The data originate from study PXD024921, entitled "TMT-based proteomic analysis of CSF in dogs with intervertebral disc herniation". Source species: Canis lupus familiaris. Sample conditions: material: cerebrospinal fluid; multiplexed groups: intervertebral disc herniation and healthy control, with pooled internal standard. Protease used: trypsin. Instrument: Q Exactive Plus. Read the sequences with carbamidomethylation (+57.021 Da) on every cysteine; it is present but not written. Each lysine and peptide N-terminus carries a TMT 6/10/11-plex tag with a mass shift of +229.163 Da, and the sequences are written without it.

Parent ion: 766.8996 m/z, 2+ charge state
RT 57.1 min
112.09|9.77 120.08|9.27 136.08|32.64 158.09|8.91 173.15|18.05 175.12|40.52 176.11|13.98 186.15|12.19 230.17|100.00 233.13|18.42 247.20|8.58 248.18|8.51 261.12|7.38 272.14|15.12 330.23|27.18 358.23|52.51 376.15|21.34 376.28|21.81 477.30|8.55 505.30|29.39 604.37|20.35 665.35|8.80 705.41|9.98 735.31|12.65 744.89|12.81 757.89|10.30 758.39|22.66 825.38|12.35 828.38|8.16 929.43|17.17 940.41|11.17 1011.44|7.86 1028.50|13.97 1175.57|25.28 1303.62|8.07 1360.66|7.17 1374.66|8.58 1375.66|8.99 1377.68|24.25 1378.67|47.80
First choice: QFVTSSTTYNR
Estimated probability: 0.99
Modified residues: only the fixed ones
Molecular formula: C64[13C]4H106N17[15N]O22
Error: +0.8 ppm
Explained intensity: 61%
Bonds covered: 5 of 10
Measured neutral mass: 1531.785 Da
Annotation: tag ion 230.17; b1 358.23; y1 175.12; immonium Y 136.08; b2 505.30; a1 330.23; y10 1175.57; precursor-NH3^2 758.39; b3 604.37; y8 929.43; y2-NH3 272.14; y9 1028.50; precursor-H2O^2 757.89; b4 705.41; immonium R-NH3 112.09; immonium F 120.08; y1-NH3 158.09; a2 477.30; y7 828.38